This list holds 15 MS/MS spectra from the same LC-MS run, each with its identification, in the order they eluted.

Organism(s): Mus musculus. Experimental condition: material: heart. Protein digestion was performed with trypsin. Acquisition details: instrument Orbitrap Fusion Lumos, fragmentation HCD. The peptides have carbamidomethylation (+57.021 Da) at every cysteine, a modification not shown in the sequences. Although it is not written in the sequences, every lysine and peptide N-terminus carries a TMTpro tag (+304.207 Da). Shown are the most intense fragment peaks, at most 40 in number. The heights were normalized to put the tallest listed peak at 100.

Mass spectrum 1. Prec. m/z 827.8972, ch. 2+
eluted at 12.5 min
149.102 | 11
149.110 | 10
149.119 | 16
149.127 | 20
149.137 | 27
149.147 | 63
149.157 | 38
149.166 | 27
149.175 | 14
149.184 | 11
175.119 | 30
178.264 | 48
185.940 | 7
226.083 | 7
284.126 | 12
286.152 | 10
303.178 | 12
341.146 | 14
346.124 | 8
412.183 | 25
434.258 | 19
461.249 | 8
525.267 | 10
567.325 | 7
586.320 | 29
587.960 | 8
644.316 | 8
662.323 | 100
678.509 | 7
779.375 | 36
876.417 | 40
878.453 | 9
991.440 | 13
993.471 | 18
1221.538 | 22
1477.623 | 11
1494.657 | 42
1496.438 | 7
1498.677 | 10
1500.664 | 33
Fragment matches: y1 (175.119); y2 (303.178); y4 (461.249); y7 (662.323); y9 (876.417); y10 (991.440); y12 (1221.538); b1 (434.258); b4 (779.375); b6 (993.471); y2-17 (286.152); y7-18 (644.316); int. TED (346.124)
Likeliest peptide: ETEDVDSGGGTQR, very high, 99%
Precursor mass error: +1.9 ppm
Share of listed intensity explained: 38%
Protein match: Isoform 3 of Titin (Ttn, A2ASS6-3)

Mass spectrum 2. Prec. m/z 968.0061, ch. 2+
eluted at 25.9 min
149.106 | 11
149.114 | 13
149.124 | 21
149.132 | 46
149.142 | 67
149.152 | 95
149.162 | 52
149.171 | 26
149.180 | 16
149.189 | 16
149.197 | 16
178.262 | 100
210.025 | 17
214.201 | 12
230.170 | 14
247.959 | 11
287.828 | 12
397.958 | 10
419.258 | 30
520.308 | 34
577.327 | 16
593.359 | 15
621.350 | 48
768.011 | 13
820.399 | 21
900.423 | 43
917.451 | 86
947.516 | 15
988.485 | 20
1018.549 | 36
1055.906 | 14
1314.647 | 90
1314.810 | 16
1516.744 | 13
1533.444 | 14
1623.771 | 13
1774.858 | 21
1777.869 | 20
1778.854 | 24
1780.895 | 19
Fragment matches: y8 (820.399); y9 (917.451); y10 (988.485); y14 (1314.647); y16 (1516.744); b1 (419.258); b2 (520.308); b3 (621.350); b7 (947.516); b8 (1018.549); y9-17 (900.423); a3 (593.359)
Likeliest peptide: NTTPTGAAPPAGMTSTR, high, 90%
Precursor mass error: +6.4 ppm
Share of listed intensity explained: 38%
Protein match: Microtubule-associated protein 4 (Map4, P27546)

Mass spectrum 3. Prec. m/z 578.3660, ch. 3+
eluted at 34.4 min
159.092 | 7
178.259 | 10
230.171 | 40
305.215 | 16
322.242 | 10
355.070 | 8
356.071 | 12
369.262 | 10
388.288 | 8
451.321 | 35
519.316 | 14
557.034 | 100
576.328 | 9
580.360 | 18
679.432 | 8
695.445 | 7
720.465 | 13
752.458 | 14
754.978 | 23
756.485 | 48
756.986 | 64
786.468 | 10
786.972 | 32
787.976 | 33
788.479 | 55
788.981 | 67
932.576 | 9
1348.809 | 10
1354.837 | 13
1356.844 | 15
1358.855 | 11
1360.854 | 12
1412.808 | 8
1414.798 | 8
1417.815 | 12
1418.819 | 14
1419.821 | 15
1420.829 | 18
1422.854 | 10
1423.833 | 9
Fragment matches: y1 (451.321); y2 (580.360); y3 (679.432); b1^2 (369.262); y6-64 (932.576); b4-17^2 (519.316); parent-64^3 (557.034); intact tag (305.215)
Likeliest peptide: KGM[Oxidation]LVEK, high, 90%
Precursor mass error: +1.3 ppm
Share of listed intensity explained: 25%
Protein match: Laminin subunit alpha-4 (Lama4, P97927)

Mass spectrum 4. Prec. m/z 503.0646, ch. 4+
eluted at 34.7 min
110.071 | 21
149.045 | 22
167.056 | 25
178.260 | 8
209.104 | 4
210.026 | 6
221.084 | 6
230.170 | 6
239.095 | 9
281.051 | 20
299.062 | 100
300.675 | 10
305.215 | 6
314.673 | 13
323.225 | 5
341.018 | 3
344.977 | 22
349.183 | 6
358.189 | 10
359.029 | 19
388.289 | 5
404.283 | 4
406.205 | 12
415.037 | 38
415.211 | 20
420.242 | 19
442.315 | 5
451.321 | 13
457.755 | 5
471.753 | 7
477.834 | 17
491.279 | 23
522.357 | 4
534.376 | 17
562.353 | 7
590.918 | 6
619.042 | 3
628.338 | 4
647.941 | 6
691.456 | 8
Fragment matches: y1 (451.321); y2^2 (442.315); y3^2 (477.834); y4^2 (534.376); y5^2 (590.918); y6^2 (647.941); y7^2 (691.456); b1 (420.242); b2 (491.279); b3 (628.338); b3^2 (314.673); b4^2 (358.189); b5^2 (415.211); b6^2 (471.753); b4-18^2 (349.183); b5-18^2 (406.205); Imm-H (110.071); intact tag (305.215)
Likeliest peptide: DAHSNLLAKK, very high, 99%
Precursor mass error: +2.1 ppm
Share of listed intensity explained: 39%
Protein match: Protein NipSnap homolog 2 (Nipsnap2, O55126)

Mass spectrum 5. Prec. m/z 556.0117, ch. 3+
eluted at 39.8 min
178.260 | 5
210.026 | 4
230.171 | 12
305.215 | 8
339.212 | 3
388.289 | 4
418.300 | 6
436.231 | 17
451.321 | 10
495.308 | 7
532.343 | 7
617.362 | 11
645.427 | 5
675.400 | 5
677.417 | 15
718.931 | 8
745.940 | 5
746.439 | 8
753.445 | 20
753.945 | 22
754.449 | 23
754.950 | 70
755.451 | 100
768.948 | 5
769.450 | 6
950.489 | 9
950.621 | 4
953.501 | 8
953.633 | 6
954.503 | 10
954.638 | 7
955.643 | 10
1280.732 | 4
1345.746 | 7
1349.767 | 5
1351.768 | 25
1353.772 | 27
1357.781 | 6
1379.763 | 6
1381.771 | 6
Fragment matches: y1 (451.321); y3 (677.417); y3^2 (339.212); b1 (418.300); b2 (532.343); b3 (645.427); b6^2 (495.308); intact tag (305.215)
Likeliest peptide: LNLSTRPEK, high, 90%
Precursor mass error: +3.7 ppm
Share of listed intensity explained: 12%
Protein match: Threonine--tRNA ligase 1, cytoplasmic (Tars1, Q9D0R2)

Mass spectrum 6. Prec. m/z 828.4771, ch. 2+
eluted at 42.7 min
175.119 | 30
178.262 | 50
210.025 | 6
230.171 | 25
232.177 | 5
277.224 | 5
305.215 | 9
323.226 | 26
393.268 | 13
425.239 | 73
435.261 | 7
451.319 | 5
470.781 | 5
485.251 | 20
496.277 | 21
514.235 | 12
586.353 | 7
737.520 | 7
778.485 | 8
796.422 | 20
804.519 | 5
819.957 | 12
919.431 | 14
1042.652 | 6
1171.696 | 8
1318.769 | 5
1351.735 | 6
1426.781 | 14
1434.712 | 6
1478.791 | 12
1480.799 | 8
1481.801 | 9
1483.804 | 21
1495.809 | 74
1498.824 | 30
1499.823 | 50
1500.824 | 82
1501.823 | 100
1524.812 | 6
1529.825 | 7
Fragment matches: y1 (175.119); y3 (485.251); y7 (919.431); b1 (737.520); b4 (1042.652); b5 (1171.696); b5^2 (586.353); b6 (1318.769); parent-17^2 (819.957); intact tag (305.215)
Likeliest peptide: KAYAEFYR, high, 90%
Precursor mass error: +4.1 ppm
Share of listed intensity explained: 14%
Protein match: Cytochrome c oxidase subunit 6C (Cox6c, Q9CPQ1)

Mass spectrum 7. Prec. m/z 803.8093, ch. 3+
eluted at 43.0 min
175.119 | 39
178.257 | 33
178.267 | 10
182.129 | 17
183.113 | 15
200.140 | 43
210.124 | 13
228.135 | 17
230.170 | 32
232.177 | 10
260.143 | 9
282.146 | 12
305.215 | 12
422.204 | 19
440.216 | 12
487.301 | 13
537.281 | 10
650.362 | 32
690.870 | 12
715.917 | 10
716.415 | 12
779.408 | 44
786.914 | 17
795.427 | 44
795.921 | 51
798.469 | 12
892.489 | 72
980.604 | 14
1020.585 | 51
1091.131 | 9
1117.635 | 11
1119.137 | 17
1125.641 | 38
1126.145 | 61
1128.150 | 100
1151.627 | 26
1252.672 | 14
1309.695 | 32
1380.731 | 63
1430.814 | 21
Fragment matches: y1 (175.119); y4 (487.301); b3 (980.604); intact tag (305.215)
Likeliest peptide: KQDAFYKEQLAR, high, 90%
Precursor mass error: +2.6 ppm
Share of listed intensity explained: 7%
Protein match: MICOS complex subunit Mic19 (Chchd3, Q9CRB9)

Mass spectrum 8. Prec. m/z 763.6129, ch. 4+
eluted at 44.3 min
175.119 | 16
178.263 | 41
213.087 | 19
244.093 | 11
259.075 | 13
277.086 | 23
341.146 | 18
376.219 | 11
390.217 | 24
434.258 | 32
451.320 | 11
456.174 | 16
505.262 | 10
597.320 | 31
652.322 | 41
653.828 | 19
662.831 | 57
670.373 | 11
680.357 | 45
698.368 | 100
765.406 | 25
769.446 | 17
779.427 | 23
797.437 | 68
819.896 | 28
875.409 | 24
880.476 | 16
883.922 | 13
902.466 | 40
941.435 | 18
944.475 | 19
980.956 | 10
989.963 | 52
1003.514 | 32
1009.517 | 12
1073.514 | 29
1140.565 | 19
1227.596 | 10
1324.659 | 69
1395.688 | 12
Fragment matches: y1 (175.119); y4 (652.322); y5 (765.406); y6 (902.466); y7 (1003.514); y8 (1140.565); y9 (1227.596); y10 (1324.659); y10^2 (662.831); y11 (1395.688); y14^2 (819.896); y15^2 (883.922); y16^2 (941.435); y17^2 (989.963); b1 (434.258); b2 (597.320); b3 (698.368); b4 (797.437); b5 (944.475); b6 (1073.514); y10-18^2 (653.828); y15-17^2 (875.409); y17-18^2 (980.956); b3-18 (680.357); b4-18 (779.427); b5-64 (880.476); b6-64 (1009.517); a3 (670.373); a4 (769.446); int. PD (213.087); int. DQ (244.093); int. M[Oxidation]E-18 (259.075); int. M[Oxidation]E (277.086); int. PDQ (341.146); int. PDQD (456.174)
Likeliest peptide: EYTVM[Oxidation]EPDQDGAAPSHTHIYQWR, very high, 99%
Precursor mass error: +2.3 ppm
Share of listed intensity explained: 91%
Protein match: Nidogen-1 (Nid1, P10493)

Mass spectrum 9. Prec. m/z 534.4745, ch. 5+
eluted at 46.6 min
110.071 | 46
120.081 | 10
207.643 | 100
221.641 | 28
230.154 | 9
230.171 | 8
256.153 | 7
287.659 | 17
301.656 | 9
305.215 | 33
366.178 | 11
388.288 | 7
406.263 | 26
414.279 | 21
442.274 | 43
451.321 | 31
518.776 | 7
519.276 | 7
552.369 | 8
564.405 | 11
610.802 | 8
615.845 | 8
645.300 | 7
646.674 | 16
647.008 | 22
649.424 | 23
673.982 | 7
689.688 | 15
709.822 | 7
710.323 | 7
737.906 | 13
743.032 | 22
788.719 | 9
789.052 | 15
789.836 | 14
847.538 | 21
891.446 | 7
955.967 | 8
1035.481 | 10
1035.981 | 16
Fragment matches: y1 (451.321); y2 (552.369); y3 (649.424); y7^2 (615.845); y9^2 (737.906); y12^3 (646.674); y13^3 (689.688); y14^3 (743.032); b1 (442.274); b1^2 (221.641); b2^2 (301.656); b3^2 (366.178); b12^3 (673.982); a1 (414.279); Imm-H (110.071); Imm-F (120.081); intact tag (305.215); y12^3 iso1 (647.008)
Likeliest peptide: HCEFCRPFFYRDPTK, very high, 99%
Precursor mass error: +1.0 ppm
Share of listed intensity explained: 53%
Protein match: Laminin subunit beta-2 (Lamb2, Q61292)

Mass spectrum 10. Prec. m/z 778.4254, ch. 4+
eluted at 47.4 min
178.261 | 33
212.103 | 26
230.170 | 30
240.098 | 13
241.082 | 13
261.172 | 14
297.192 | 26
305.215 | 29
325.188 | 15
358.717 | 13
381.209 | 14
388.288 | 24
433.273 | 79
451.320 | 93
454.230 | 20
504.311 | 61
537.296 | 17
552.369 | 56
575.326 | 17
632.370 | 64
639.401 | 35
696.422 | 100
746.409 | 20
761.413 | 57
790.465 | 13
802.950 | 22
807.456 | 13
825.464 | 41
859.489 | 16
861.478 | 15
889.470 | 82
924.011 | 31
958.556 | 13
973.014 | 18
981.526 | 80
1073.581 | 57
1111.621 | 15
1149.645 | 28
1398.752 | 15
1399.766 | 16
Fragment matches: y1 (451.320); y2 (552.369); y3 (639.401); y4 (696.422); y5 (825.464); y9 (1149.645); y9^2 (575.326); y16^2 (1111.621); b1 (433.273); b2 (504.311); b3 (632.370); b4 (761.413); b5 (889.470); b9^2 (802.950); b10^2 (859.489); b11^2 (924.011); b12^2 (981.526); y5-18 (807.456); b12-17^2 (973.014); a5 (861.478); int. PGG (212.103); int. PGGL (325.188); int. PGGLE (454.230); int. KLED (790.465); int. PGEKLE (958.556); intact tag (305.215)
Likeliest peptide: QAQEQPGEKLEDPGGLEGSTK, very high, 99%
Precursor mass error: +0.4 ppm
Share of listed intensity explained: 77%
Protein match: Protein phosphatase 1 regulatory subunit 12B (Ppp1r12b, Q8BG95)

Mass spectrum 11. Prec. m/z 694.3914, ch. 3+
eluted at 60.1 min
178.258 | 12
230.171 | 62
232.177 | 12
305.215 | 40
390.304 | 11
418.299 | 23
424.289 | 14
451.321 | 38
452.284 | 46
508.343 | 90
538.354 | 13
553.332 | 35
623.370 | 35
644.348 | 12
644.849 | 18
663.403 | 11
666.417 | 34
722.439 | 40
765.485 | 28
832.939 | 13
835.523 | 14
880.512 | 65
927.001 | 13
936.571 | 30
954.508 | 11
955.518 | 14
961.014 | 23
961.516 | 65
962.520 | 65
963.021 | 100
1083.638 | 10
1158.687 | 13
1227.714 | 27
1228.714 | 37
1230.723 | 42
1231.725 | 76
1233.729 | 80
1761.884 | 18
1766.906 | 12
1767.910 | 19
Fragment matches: y1 (451.321); y2 (538.354); b1 (418.299); b4 (663.403); y5-17 (955.518); y8-18^2 (644.348); a1 (390.304); intact tag (305.215); y8-18^2 iso1 (644.849)
Likeliest peptide: IGSTIFGERDYSK, high, 90%
Precursor mass error: +3.5 ppm
Share of listed intensity explained: 14%
Protein match: Pyridoxal phosphate homeostasis protein (Plpbp, Q9Z2Y8)
Probably mixed in: FTIVDGK, 2+, precursor 694.43. Ions: y2 (508.343); b2 (553.332); y3 (623.370); b3 (666.417); y4 (722.439); b4 (765.485); y5 (835.523); b5 (880.512); y6 (936.571)

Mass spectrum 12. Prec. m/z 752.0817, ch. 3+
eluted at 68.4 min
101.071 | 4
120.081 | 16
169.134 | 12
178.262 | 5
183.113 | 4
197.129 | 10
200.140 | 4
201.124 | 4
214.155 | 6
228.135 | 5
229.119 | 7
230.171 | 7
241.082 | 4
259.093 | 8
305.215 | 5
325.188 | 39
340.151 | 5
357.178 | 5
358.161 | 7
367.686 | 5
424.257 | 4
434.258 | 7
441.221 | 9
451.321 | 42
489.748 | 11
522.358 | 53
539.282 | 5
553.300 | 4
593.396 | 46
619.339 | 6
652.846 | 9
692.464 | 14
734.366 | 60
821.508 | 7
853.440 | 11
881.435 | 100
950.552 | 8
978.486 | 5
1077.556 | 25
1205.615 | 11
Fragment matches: y1 (451.321); y2 (522.358); y3 (593.396); y4 (692.464); y5 (821.508); y6 (950.552); b1 (434.258); b3 (619.339); b4 (734.366); b5 (881.435); b6 (978.486); b7 (1077.556); b8 (1205.615); a5 (853.440); int. PV-28 (169.134); int. PV (197.129); int. VQ-28 (200.140); int. VE-28 (201.124); int. VQ (228.135); int. VE (229.119); int. EE-18 (241.082); int. EE (259.093); int. PVQ (325.188); int. VEE-18 (340.151); int. QVE (357.178); int. VEE (358.161); int. PVQV (424.257); int. PVQVE (553.300); Imm-Q (101.071); Imm-F (120.081); intact tag (305.215)
Likeliest peptide: EGQDFPVQVEEVAAK, very high, 99%
Precursor mass error: +4.2 ppm
Share of listed intensity explained: 90%
Protein match: Obscurin (Obscn, A2AAJ9)

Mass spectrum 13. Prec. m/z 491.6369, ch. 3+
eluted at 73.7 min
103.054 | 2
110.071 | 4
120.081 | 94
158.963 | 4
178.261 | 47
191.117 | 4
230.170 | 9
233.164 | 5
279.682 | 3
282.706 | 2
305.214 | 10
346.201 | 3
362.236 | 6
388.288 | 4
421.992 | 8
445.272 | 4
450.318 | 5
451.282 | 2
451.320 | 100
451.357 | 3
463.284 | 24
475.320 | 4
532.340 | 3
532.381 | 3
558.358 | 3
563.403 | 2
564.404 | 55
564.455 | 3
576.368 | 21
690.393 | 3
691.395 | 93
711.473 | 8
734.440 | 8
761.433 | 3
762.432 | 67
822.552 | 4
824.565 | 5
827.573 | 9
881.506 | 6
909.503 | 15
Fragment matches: y1 (451.320); y2 (564.404); y2^2 (282.706); y3 (711.473); b1 (362.236); b2 (463.284); b3 (576.368); b4 (691.395); b5 (762.432); b6 (909.503); b2-18 (445.272); b3-18 (558.358); a5 (734.440); a6 (881.506); Imm-F (120.081); intact tag (305.214)
Likeliest peptide: GTLDAFLK, very high, 99%
Precursor mass error: -0.5 ppm
Share of listed intensity explained: 79%
Protein match: Mitochondrial glutathione transporter SLC25A40 (Slc25a40, Q8BGP6)

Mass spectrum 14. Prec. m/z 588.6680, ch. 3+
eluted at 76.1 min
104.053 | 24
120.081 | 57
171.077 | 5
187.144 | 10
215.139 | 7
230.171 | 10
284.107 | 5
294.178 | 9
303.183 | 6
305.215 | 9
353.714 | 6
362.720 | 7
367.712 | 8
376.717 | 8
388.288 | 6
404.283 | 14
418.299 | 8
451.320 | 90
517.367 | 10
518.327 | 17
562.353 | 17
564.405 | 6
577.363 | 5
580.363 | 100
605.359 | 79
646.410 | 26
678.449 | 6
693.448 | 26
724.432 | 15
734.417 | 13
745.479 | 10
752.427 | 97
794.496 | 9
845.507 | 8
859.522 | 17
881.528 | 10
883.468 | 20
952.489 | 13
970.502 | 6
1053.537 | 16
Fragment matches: y1 (451.320); y2 (580.363); y3 (693.448); y4 (794.496); y5 (881.528); b1 (404.283); b2 (518.327); b3 (605.359); b4 (752.427); b5 (883.468); b6 (970.502); y2-18 (562.353); b4-18 (734.417); b6-18 (952.489); b7-18 (1053.537); a3 (577.363); a4 (724.432); int. TL-28 (187.144); int. TL (215.139); Imm-M (104.053); Imm-F (120.081); intact tag (305.215)
Likeliest peptide: VNSFMSTLEK, very high, 99%
Precursor mass error: +2.1 ppm
Share of listed intensity explained: 80%
Protein match: Apolipoprotein A-IV (Apoa4, P06728)
Probably mixed in: LVEVNLNNIK, 3+, precursor 588.70. Ions: b2 (517.367); y2 (564.405); b3 (646.410); y3 (678.449); b4 (745.479); b5 (859.522)

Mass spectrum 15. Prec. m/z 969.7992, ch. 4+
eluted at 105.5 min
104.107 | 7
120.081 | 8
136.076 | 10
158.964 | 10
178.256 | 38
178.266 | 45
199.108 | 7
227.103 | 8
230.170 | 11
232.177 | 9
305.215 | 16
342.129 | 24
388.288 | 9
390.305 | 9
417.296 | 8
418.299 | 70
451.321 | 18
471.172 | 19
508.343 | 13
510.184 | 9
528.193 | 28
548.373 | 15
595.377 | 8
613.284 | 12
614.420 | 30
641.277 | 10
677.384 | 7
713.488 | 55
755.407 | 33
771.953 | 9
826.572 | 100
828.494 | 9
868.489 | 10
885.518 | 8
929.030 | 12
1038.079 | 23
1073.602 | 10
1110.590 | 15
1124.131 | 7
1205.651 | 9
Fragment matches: y1 (451.321); y2 (508.343); y3 (595.377); y4 (755.407); y5 (868.489); y8 (1110.590); y9^2 (771.953); y10^2 (828.494); y11^2 (885.518); y12^2 (929.030); y14^2 (1038.079); y15^2 (1073.602); y16^2 (1124.131); y17^2 (1205.651); b1 (418.299); b3 (614.420); b4 (713.488); b5 (826.572); a1 (390.305); int. PE-28 (199.108); int. PE (227.103); int. PED (342.129); int. PEDE (471.172); int. PEDEG (528.193); int. PEDEGI (641.277); Imm-F (120.081); Imm-Y (136.076); intact tag (305.215)
Likeliest peptide: IPVVLPEDEGIYTAFASNIKGNAICSGK, high, 90%
Precursor mass error: +9.1 ppm
Share of listed intensity explained: 76%
Protein match: Titin (Ttn, A2ASS6)